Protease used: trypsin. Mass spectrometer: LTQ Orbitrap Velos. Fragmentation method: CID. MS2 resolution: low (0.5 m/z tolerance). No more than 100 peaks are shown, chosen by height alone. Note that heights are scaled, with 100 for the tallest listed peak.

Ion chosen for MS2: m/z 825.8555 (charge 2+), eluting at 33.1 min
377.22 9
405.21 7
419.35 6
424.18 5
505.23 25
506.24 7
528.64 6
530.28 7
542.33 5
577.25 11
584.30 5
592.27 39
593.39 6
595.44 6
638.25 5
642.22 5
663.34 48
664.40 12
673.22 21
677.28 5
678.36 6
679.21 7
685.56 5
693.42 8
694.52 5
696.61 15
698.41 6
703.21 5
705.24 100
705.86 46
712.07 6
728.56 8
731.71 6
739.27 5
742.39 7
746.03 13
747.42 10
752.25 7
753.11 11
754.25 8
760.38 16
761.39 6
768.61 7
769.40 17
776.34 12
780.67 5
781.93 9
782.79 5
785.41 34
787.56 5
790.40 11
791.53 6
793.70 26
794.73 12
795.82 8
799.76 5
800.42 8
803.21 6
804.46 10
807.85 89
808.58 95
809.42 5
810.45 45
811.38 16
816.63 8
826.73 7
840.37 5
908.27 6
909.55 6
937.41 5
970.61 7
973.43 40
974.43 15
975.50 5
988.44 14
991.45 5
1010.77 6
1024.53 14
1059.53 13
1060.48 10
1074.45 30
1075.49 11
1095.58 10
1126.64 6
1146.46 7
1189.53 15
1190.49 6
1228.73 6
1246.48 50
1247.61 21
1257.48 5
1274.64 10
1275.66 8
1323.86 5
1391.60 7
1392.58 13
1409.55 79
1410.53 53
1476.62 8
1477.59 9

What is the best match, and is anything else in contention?
LQYGDTYM[Oxidation]ASQSDR, probability 0.99

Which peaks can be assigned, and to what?
377.22  y3 or a3
405.21  b3
505.23  y4
506.24  y4 isotope
577.25  b5
592.27  y5
593.39  y5 isotope
663.34  y6
664.40  y6 isotope
678.36  b6
705.24  y12++
760.38  y13-H2O++
769.40  y13++
810.45  y7
811.38  y7 isotope
973.43  y8
974.43  y8 isotope
988.44  b8
1059.53  b9
1060.48  b9 isotope
1074.45  y9
1075.49  y9 isotope
1146.46  b10
1189.53  y10
1190.49  y10 isotope
1246.48  y11
1247.61  y11 isotope
1257.48  b11-NH3
1274.64  b11
1275.66  b11 isotope
1391.60  y12-H2O
1392.58  y12-NH3
1409.55  y12
1410.53  y12 isotope
1476.62  b13
1477.59  b13 isotope